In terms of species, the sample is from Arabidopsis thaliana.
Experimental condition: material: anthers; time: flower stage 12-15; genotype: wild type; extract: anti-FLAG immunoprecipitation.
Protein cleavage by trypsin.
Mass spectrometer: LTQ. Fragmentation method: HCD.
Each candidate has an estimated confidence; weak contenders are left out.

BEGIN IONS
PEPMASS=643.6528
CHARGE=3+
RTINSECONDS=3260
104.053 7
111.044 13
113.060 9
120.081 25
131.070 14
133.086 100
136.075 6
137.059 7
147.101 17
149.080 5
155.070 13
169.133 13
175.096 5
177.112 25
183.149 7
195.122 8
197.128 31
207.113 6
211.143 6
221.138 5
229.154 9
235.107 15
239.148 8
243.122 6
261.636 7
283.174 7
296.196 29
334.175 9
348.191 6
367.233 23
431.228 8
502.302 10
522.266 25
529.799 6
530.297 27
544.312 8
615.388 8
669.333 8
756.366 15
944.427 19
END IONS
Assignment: ASDLDIASVLGMSFPSYR
Posterior probability: 60%
Neutral mass: 1927.937 Da
Annotated peaks: imm. M = 104.053, imm. F = 120.081, imm. Y = 136.075, y4++ = 261.636, y4 = 522.266, y5 = 669.333, y6 = 756.366, y8 = 944.427